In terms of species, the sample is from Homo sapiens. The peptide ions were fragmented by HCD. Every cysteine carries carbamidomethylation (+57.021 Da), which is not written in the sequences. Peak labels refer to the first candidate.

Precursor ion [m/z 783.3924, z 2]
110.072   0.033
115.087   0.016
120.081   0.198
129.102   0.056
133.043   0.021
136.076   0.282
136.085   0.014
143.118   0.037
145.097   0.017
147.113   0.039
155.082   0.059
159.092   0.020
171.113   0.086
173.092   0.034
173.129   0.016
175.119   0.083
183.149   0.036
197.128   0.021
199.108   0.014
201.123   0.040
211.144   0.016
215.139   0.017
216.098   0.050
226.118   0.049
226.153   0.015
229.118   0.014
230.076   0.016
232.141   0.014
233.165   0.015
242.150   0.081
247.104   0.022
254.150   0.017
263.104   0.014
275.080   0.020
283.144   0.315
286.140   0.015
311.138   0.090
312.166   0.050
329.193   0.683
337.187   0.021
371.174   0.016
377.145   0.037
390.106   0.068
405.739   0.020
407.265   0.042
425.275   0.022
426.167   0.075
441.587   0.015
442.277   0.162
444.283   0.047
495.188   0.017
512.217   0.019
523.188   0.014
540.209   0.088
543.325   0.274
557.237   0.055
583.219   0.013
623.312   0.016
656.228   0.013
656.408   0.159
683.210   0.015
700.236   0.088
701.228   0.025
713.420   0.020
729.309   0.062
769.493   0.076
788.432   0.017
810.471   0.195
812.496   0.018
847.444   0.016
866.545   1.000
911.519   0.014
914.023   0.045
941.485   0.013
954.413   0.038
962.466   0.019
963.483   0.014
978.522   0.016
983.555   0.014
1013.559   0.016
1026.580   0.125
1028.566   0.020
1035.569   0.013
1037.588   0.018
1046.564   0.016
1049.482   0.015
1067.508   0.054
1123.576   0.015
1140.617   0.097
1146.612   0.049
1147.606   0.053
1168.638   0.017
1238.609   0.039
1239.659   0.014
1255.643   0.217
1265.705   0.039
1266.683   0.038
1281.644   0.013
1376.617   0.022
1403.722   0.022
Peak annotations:
ion	m/z
y1	175.119
y2	232.141
y3	329.193
y4	442.277
y5	543.325
y6	656.408
y7	769.493
y8	866.545
y9	1026.580
y10	1140.617
y11	1255.643
b2	311.138
b3	426.167
b4	540.209
b5	700.236
y3-NH3	312.166
y11-NH3	1238.609
b5-NH3	683.210
a2	283.144
a4	512.217
internal PG	155.082
internal PL-CO	183.149
internal LT-H2O	197.128
internal PL	211.144
internal LT	215.139
internal DN	230.076
internal FD	263.104
internal NC	275.080
internal CPL	371.174
internal FDN	377.145
internal DNC	390.106
internal PLLT	425.275
imm F	120.081
imm C(cam)	133.043
imm Y	136.076
Proposed peptide: YFDNCPLLTIPGR
Estimated confidence: near certain
Share of listed intensity explained: 70%; Bond coverage: 11 of 12; Protein: ATP-dependent RNA helicase DHX15 (DHX15, O43143); Location: 303-315; Species: Homo sapiens